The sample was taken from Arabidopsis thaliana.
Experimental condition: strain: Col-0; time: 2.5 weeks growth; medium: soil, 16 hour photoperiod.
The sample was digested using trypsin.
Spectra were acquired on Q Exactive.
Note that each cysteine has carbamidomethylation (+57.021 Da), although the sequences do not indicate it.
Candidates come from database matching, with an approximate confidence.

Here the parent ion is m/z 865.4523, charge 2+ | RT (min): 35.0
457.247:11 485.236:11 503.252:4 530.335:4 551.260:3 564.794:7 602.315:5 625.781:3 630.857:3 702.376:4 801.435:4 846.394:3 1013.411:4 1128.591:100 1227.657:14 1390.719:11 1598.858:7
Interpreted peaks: [(530.335, "y5"), (702.376, "y7 +GD"), (801.435, "y8 +V"), (1128.591, "y11 +PTE"), (564.794, "y11²⁺"), (1227.657, "y12 +V"), (1390.719, "y13 +Y"), (503.252, "b4"), (602.315, "b5 +V"), (485.236, "b4-H2O")]
Matches:
  EPIYVPTEVGDINGVK, 90%
Modifications: none | Molecular formula: C78H124N18O26 | Intensity explained: 83% | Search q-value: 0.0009